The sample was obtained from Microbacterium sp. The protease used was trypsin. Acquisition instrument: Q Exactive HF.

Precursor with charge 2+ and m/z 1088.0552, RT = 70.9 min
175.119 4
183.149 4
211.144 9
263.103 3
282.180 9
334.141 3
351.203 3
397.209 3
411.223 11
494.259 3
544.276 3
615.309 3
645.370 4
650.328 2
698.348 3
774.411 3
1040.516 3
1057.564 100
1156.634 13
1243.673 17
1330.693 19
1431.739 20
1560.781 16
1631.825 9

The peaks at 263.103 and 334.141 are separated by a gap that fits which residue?
It works out to 71.038, which fits alanine (A) (residue mass 71.037).

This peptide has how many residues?
It has 20 residues.

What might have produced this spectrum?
{"FDAPLAETSSVPSVEQTQLR": "99%"}

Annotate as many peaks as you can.
175.12 y(1); 645.37 y(5); 774.41 y(6); 1057.56 y(9); 1156.63 y(10); 1243.67 y(11); 1330.69 y(12); 1431.74 y(13); 1560.78 y(14); 1631.83 y(15); 263.10 b(2); 334.14 b(3); 544.28 b(5); 615.31 b(6); 183.15 int PL-CO; 211.14 int PL; 282.18 int APL; 397.21 int DAPL; 411.22 int PLAE

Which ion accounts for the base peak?
m/z 1057.564 is y(9): the last 9 residues (PSVEQTQLR), charge 1+.

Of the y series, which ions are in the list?
y1, y5, y6, y9, y10, y11, y12, y13, y14 and y15.

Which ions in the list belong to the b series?
b2, b3, b5 and b6.

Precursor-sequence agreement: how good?
The calculated value is m/z 1088.0500, and the resulting error is +4.7 ppm.